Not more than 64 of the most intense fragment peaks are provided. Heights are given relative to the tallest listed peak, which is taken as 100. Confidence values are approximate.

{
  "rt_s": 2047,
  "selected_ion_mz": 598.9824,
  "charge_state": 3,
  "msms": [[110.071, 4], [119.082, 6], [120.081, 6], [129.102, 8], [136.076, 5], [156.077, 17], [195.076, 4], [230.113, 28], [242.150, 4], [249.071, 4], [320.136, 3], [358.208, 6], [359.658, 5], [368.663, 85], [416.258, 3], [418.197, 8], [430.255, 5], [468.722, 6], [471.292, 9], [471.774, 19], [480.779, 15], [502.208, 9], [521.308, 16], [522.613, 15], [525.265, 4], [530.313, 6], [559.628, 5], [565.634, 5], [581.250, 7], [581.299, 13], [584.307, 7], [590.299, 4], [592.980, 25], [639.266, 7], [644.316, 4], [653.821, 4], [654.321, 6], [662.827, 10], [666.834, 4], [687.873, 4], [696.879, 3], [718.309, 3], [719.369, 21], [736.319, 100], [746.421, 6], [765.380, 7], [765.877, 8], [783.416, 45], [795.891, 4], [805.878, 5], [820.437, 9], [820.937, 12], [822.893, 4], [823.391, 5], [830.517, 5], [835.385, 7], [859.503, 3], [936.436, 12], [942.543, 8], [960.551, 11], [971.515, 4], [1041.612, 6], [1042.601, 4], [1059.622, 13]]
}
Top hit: TQKLQFLTVPHSC(cam)VH
Match confidence: 0.99
Precursor error: +0.4 ppm
Order taken from the database: T1-Q2, Q5-F6, S12-V14
Peak annotations: y_1 = 156.077, y_4 = 502.208, y_5 = 639.266, y_5++ = 320.136, y_6 = 736.319, y_6++ = 368.663, y_7 = 835.385, y_7++ = 418.197, y_8 = 936.436, y_8++ = 468.722, y_9++ = 525.265, y_11++ = 662.827, y_12++ = 719.369, y_13++ = 783.416, y_13+++ = 522.613, b_2 = 230.113, b_3 = 358.208, b_4 = 471.292, b_6 = 746.421, b_7 = 859.503, b_7++ = 430.255, b_8 = 960.551, b_8++ = 480.779, b_9 = 1059.622, b_9++ = 530.313, b_14++ = 820.437, y_6-H2O = 718.309, y_6-H2O++ = 359.658, y_11-H2O++ = 653.821, b_8-H2O = 942.543, b_8-H2O++ = 471.774, b_9-H2O = 1041.612, b_9-NH3 = 1042.601, b_9-H2O++ = 521.308, prec-H2O+++ = 592.980, int LQ = 242.150, int PHSC(cam)V = 581.250, imm(H) = 110.071, imm(F) = 120.081, y_11-H2O++ isotope = 654.321, b_14++ isotope = 820.937

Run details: Sample conditions: run type: standard. Tandem mass spectra were obtained by HCD. The sample consists of synthetic peptides.